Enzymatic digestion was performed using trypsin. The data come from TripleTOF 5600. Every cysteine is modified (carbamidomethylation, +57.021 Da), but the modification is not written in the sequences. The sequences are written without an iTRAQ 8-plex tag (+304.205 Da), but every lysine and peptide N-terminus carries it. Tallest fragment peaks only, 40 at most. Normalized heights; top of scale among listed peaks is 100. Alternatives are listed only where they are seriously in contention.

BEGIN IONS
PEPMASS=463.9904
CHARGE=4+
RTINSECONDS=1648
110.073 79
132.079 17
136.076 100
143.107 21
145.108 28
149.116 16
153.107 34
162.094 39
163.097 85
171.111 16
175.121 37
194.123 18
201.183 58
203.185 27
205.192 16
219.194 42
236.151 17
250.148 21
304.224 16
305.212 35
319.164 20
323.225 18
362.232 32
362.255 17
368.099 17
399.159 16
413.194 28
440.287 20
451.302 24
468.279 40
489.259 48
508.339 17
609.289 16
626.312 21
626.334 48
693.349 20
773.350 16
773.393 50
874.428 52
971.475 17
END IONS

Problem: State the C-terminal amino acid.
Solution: That is arginine (R).

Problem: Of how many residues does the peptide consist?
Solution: 12 residues.

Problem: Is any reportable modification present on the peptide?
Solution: Negative.

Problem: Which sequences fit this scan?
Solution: YNQATPTFHQWR
Match confidence: almost certain

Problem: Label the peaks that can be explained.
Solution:
110.073	imm. H
136.076	imm. Y
175.121	y1
305.212	whole tag
413.194	int. FHQ
440.287	a1
468.279	b1
489.259	y3
609.289	y4-NH3
626.312	y4
693.349	y11++
773.393	y5
874.428	y6
971.475	y7

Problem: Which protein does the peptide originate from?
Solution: Ena/VASP-like protein (EVL, A0ABI7ZIZ3), residues 73 to 84.

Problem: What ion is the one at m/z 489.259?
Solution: The signal at m/z 489.259 corresponds to y3, namely the last 3 residues (QWR), charge 1+.

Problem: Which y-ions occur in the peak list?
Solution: y1, y3, y4, y5, y6, y7 and y11.